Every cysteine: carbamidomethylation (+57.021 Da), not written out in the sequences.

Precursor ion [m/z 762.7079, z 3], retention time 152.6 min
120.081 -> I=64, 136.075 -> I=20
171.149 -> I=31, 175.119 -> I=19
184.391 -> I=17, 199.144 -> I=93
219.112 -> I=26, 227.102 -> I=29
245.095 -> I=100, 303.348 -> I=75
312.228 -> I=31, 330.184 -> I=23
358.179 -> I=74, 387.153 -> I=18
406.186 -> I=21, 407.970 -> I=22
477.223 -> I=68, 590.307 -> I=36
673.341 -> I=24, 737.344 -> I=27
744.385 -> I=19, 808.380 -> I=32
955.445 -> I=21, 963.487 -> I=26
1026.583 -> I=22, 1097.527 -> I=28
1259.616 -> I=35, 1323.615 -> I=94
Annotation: y1 at 175.119, y3 at 406.186, y4 at 477.223, y5 at 590.307, y6 at 737.344, y7 at 808.380, y8 at 955.445, y10 at 1097.527, y12 at 1323.615, b2 at 199.144, b3 at 312.228, y6-CH4SO at 673.341, y7-CH4SO at 744.385, y12-CH4SO at 1259.616, a2 at 171.149, internal AF at 219.112, internal PE at 227.102, internal M(ox)P at 245.095, imm F at 120.081, imm Y at 136.075
Putative peptide: VVIYM(ox)PMIPEAAFAM(ox)LACAR
Match probability: 0.55
Competing matches: VVIYMPM(ox)IPEAAFAM(ox)LACAR (prob. 0.45)
These differ only in where the modification sits.
Protein: Acetyl-coenzyme A synthetase (acsA, B9L9V3) | Position in protein: 132-151 | Precursor neutral mass: 2285.102 Da

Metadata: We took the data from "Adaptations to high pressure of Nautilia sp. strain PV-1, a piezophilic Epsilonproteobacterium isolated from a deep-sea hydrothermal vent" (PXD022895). Sample origin: Nautilia sp. PV-1. The sample: strain: PV-1; material: cells; genome: NZ_CP026530. Peptides were produced with trypsin as the protease. Note that the instrument was Q Exactive HF.